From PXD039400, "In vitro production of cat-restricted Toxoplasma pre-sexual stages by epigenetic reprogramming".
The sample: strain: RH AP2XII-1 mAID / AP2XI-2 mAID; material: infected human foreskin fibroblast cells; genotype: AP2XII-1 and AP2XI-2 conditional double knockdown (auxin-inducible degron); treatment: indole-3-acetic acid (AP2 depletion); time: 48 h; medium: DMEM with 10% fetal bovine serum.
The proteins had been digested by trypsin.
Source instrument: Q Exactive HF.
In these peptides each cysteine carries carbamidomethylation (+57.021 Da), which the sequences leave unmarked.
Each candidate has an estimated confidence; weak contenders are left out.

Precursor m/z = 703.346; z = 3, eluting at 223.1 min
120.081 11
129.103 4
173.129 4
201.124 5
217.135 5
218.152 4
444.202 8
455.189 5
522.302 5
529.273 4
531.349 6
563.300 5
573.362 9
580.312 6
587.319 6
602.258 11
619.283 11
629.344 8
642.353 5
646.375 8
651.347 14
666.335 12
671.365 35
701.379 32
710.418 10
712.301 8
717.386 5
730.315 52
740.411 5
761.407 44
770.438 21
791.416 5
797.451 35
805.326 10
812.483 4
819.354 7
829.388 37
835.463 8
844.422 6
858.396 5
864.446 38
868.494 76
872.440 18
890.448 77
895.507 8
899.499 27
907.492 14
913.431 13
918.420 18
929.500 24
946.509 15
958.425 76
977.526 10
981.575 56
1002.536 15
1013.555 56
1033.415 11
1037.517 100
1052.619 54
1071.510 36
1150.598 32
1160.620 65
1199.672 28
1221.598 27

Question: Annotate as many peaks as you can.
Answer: y5 531.35, y6 646.38, y7 761.41, y8 890.45, y9 1037.52, y10 1150.60, b4 455.19, b5 602.26, b6 730.32, b7 829.39, b8 958.43, b9 1071.51, y1-H2O 129.10, y6-NH3 629.34, y8-H2O 872.44, b6-H2O 712.30, immonium F 120.08

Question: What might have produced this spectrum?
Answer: TTHDFQVELFEDDASLLK (confidence 0.99)